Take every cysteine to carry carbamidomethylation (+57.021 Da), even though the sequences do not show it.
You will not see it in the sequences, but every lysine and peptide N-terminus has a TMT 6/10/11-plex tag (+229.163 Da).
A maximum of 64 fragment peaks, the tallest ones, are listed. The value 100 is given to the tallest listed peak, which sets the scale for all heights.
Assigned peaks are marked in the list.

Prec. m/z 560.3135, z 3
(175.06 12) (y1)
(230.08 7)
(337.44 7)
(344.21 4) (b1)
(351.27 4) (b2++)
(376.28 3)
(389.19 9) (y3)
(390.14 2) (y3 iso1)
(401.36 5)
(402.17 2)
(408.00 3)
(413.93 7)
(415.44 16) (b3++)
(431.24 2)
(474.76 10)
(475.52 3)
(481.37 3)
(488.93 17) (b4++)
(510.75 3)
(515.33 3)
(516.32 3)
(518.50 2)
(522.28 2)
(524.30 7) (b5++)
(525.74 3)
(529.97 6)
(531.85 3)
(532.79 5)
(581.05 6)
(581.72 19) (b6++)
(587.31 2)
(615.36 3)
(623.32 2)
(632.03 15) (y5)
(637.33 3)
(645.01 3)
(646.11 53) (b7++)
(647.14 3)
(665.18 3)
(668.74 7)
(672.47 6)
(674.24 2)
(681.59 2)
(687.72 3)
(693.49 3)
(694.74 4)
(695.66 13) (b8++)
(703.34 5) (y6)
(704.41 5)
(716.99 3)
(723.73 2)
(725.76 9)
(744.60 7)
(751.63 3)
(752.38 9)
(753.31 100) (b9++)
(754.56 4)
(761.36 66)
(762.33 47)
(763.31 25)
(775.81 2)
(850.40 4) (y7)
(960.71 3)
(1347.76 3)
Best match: NKQFANEVDR
Confidence: firm
Mods: only the fixed ones; Calculated monoisotopic mass: 1677.9204 Da; Bonds covered: 9 of 9; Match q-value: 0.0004; From protein: Intraflagellar transport protein 74 homolog (PECAL_4P08670, A0A8J2SUY1); Protein positions: 144-153; Organism: Pelagomonas calceolata; Neutral mass: 1677.919 Da

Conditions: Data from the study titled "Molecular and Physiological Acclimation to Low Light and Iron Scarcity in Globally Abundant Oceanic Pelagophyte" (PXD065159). Material from Pelagomonas calceolata was analysed. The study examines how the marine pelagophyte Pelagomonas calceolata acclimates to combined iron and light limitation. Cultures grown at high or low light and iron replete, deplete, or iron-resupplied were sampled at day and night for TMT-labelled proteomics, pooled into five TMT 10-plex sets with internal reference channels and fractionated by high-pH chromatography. The proteins underwent trypsin digestion. Spectra were acquired by CID fragmentation; the instrument was LTQ Orbitrap Velos. Fragment m/z values are accurate only to about 0.5.